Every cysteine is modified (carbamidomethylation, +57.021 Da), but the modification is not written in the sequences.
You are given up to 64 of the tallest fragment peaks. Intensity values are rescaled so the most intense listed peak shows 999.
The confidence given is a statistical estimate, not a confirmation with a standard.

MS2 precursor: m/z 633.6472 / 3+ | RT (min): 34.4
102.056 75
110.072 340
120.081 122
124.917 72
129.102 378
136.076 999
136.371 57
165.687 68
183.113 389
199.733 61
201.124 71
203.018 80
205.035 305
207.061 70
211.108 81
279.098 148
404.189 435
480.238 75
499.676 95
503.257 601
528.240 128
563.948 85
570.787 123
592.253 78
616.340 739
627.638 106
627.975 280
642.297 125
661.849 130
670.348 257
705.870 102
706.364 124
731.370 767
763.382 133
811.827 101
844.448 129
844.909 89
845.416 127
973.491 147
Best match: (-17.03)-QVYDAHTKEIDLVNRD
Probability correct: 0.99
PTMs: cyclisation to pyroglutamate on the N-terminus; Monoisotopic mass: 1897.9170 Da; Matched intensity: 75%; Protein match: Caveolin-1 (CAV1, Q03135); Location: 40-55; Species: Homo sapiens
Fragment matches:
- imm E, 102.06
- imm H, 110.07
- imm Y, 136.08
- a2, 183.11
- b2, 211.11
- int(YD), 279.10
- y3, 404.19
- y4, 503.26
- b9^2, 528.24
- y5, 616.34
- precursor-H2O^3, 627.64
- precursor-NH3^3, 627.98
- b11^2, 642.30
- y11^2, 670.35
- y12^2, 705.87
- y6, 731.37
- y13^2, 763.38
- y7, 844.45
- y14^2, 844.91
- y14^2+i, 845.42
- y8, 973.49

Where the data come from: In terms of species, the sample is from Homo sapiens. Sample conditions: strain: HUVEC; material: endothelial cell lysate immunoprecipitate; genotype: p130Cas 15F mutant overexpression; treatment: untreated; time: 0 min; extract: p130Cas IP; method: nanoLC-MS/MS Q Exactive, label-free DDA. The method of fragmentation was HCD.